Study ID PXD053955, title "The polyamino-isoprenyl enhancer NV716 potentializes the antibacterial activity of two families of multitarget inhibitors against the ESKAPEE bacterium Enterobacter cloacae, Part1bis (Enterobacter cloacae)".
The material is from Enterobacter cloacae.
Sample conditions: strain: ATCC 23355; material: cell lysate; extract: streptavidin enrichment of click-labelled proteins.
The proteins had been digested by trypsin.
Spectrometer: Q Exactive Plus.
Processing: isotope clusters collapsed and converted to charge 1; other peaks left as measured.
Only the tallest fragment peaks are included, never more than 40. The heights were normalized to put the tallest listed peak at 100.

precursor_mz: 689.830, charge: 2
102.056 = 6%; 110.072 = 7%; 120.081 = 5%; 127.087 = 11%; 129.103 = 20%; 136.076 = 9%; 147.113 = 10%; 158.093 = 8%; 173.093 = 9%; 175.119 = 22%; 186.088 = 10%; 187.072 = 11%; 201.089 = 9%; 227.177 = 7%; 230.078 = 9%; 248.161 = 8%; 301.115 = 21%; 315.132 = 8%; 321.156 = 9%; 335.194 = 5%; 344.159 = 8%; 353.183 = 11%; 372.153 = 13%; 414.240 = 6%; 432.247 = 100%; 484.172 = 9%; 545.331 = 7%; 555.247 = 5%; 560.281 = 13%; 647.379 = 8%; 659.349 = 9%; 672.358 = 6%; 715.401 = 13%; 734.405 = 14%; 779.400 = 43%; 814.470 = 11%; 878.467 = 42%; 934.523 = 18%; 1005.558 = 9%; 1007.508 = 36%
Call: ADNAEVSM(ox)IPSTK (prob. 99%)
Theoretical neutral mass: 1377.6446 Da | Matched intensity: 72% | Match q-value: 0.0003 | Precursor neutral mass: 1377.645 Da
Annotation:
mz,ion
147.113,y1
248.161,y2
335.194,y3
432.247,y4
545.331,y5
779.400,y7
878.467,y8
1007.508,y9
187.072,b2
301.115,b3
372.153,b4
129.103,y1-H2O
414.240,y4-H2O
715.401,y7-CH4SO
814.470,y8-CH4SO
484.172,b5-NH3
344.159,a4
158.093,internal NA-CO
173.093,internal AE-CO
186.088,internal NA
201.089,internal AE
230.078,internal DN
315.132,internal NAE
102.056,imm. E